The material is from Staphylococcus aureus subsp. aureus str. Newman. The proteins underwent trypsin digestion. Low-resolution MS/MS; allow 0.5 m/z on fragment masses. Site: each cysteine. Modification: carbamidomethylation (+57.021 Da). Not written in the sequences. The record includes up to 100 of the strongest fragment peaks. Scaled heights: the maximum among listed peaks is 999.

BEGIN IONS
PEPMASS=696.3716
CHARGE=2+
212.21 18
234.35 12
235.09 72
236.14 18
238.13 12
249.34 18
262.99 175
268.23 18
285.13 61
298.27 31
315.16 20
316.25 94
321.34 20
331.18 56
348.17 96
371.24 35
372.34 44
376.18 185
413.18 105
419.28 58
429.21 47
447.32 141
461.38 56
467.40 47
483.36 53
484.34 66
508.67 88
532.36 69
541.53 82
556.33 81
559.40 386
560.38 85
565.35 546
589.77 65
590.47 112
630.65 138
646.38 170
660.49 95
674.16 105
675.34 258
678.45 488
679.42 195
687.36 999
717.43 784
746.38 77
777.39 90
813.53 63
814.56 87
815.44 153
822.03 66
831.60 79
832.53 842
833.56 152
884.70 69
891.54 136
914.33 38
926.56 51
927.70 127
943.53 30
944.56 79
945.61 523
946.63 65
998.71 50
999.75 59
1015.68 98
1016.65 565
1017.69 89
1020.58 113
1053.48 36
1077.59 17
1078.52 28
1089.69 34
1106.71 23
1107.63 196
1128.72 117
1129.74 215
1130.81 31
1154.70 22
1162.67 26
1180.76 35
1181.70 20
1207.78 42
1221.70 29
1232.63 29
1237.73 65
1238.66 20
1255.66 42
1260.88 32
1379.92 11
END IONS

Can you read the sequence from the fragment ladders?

Precursor record: m/z 696.3716 | charge 2+ | neutral mass 1390.729 Da.

Reading from the C-terminal end, the y series starts at water plus a proton (19.018):
y? 212.21: +193.19 = an unassigned stretch
y? 559.40: +347.19 = an unassigned stretch
y? 660.49: +101.09 = T
y? 717.43: +56.94 = G
y? 832.53: +115.10 = D
y? 945.61: +113.08 = L/I
y? 1016.65: +71.04 = A
y? 1129.74: +113.09 = L/I
y? 1260.88: +131.14 = M
How far from the last y ion to MH+? 130.86 = M

b ladder (N-terminus first), start = proton (1.007):
b? 376.18: +375.17 = an unassigned stretch
b? 447.32: +71.14 = A
b? 560.38: +113.06 = L/I
b? 675.34: +114.96 = D
b? 1180.76: +505.42 = an unassigned stretch
b? 1237.73: +56.97 = G
The whole peptide (MH+ - H2O) lies 136.00 above the last b ion, matching an unassigned stretch

Reading, N- to C-terminus: MMLALDGT<347.19>G<136.00> (unresolved stretches are given as masses). L = Leu or Ile.

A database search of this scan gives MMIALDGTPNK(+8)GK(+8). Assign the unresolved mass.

PNK(+8) weighs 347.205, for the gap of 347.19.
K(+8) weighs 136.109, for the gap of 136.00.
Peptide mass: 1390.728 Da (calculated).

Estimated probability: 99%
Fragment ions:
| m/z | ion |
|---|---|
| 212.21 | y2 |
| 559.40 | y5 |
| 660.49 | y6 |
| 717.43 | y7 |
| 832.53 | y8 |
| 945.61 | y9 |
| 1016.65 | y10 |
| 1129.74 | y11 |
| 565.35 | y11^2 |
| 1260.88 | y12 |
| 376.18 | b3 |
| 447.32 | b4 |
| 560.38 | b5 |
| 675.34 | b6 |
| 1180.76 | b11 |
| 1237.73 | b12 |
| 814.56 | y8-18 |
| 998.71 | y10-18 |
| 429.21 | b4-18 |
| 815.44 | b8-18 |
| 1162.67 | b11-18 |
| 235.09 | a2 |
| 348.17 | a3 |
| 419.28 | a4 |
| 532.36 | a5 |
| 687.36 | prec-18^2 |
| 946.63 | y9+i |
| 1017.69 | y10+i |
| 1130.81 | y11+i |
| 1181.70 | b11+i |
| 1238.66 | b12+i |